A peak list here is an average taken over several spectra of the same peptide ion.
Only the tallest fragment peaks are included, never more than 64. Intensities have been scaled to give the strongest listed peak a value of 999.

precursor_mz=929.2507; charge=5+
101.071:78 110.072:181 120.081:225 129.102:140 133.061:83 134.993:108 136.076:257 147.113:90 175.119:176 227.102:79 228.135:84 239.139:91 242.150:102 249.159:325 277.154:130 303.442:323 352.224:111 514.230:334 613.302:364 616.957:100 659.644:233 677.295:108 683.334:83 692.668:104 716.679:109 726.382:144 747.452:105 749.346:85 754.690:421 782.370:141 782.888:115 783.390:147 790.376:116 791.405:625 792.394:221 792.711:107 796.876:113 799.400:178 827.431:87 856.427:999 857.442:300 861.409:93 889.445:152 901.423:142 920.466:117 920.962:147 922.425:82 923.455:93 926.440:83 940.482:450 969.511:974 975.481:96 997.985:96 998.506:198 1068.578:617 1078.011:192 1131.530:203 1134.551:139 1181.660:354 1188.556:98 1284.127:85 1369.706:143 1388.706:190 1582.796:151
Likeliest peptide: Q(-17.03)AFHDASFMLRPAHQQQVADILC(+57.02)DPEASENDKYVALQFLR
Estimated confidence: 90%
Mods: cyclisation to pyroglutamate on Q1 and carbamidomethylation on C23
Formula: C205H309N57O63S2
Share of listed intensity explained: 34%
Bond coverage: 11 of 39
Ions assigned: imm. Q = 101.07, imm. H = 110.07, imm. F = 120.08, imm. Y = 136.08, y(1)+ = 175.12, PE internal = 227.10, QV internal = 228.14, LQ internal = 242.15, b(16)+++ = 616.96, b(17)+++ = 659.64, b(18)+++ = 692.67, y(6)+ = 747.45, b(20)+++ = 754.69, b(14)++ = 796.88, y(14)++ = 827.43, y(22)+++ = 856.43, y(23)+++ = 889.45, y(16)++ = 940.48, y(18)++ = 1078.01, y(19)++ = 1134.55, y(22)++ = 1284.13

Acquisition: The sample comes from Escherichia coli. Peptide fragmentation: HCD.